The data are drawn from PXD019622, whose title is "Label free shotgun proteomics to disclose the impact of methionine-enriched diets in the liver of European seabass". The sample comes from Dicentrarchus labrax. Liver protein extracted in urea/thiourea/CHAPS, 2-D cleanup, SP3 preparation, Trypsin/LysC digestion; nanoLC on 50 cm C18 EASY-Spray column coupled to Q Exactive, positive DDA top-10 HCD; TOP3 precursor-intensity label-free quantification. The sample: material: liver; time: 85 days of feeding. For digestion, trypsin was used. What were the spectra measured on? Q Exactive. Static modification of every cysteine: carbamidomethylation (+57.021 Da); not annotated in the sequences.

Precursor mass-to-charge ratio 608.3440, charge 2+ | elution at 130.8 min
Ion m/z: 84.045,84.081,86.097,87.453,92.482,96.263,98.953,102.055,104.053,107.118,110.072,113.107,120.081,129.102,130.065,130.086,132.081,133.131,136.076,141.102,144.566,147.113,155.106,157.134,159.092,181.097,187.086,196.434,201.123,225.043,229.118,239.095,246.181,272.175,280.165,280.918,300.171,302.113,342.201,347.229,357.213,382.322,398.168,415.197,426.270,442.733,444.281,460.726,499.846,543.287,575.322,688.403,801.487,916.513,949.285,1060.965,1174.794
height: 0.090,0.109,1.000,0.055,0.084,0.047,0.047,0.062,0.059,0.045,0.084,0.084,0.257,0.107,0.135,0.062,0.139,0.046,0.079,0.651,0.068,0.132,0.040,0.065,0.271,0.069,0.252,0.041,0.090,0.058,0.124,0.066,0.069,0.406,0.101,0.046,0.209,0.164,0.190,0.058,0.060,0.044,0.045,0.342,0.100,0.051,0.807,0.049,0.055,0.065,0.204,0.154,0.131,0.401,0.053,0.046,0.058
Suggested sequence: LWDLLMPTVK - 99%
Calculated monoisotopic mass: 1214.6733 Da | Precursor error: +0.1 ppm | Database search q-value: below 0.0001 | Measured neutral mass: 1214.673 Da | Residues the ladder does not order: L1-W2
Fragment matches:
86.097: imm(L/I)
444.281: y4
272.175: a2
916.513: y8
415.197: b3
159.092: imm(W)
300.171: b2
575.322: y5
342.201: internal DLL
302.113: internal WD
688.403: y6
147.113: y1
801.487: y7
229.118: internal DL
84.081: imm(K-NH3)
129.102: y1-H2O
426.270: y4-H2O
201.123: internal TV
246.181: y2
543.287: y9-NH3++
130.086: y1-NH3
104.053: imm(M)
347.229: y3